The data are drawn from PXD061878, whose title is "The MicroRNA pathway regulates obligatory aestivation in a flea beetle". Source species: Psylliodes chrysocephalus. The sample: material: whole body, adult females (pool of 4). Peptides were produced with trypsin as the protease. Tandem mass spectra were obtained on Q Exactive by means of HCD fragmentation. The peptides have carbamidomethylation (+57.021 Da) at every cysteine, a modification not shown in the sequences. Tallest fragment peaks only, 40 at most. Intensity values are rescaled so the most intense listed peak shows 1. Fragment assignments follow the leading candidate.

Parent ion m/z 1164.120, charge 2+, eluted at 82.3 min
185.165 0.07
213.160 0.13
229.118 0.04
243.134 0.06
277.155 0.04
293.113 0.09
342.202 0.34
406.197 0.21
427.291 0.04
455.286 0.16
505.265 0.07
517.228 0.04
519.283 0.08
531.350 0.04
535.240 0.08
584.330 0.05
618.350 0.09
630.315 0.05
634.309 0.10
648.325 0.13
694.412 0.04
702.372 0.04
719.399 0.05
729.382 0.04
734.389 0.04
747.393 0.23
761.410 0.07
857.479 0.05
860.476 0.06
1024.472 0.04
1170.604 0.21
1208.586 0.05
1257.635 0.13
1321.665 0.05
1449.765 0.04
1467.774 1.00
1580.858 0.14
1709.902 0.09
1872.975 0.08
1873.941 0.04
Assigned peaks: 531.350 = y5, 694.412 = y6, 857.479 = y7, 1170.604 = y10, 1257.635 = y11, 1467.774 = y13, 734.389 = y13++, 1580.858 = y14, 1709.902 = y15, 1872.975 = y16, 213.160 = b2, 342.202 = b3, 455.286 = b4, 618.350 = b5, 747.393 = b6, 860.476 = b7, 427.291 = y4-NH3, 1449.765 = y13-H2O, 729.382 = b6-H2O, 185.165 = a2, 719.399 = a6, 229.118 = int. VE, 243.134 = int. EI, 277.155 = int. IY, 293.113 = int. YE, 406.197 = int. EIY, 505.265 = int. VEIY, 519.283 = int. IYEL, 535.240 = int. EIYE
Peptide call: LVEIYELPLSPSEYYSLALK
Posterior probability: 0.99
Lower-ranked matches: none
Elemental formula: C111H171N21O33
Theoretical neutral mass: 2326.2348 Da
Share of listed intensity explained: 85%
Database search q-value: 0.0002
From protein: pseudouridine 5'-phosphatase (PSYICH_LOCUS3958, A0A9P0G553)
Location: 64-83
Organism: Psylliodes chrysocephalus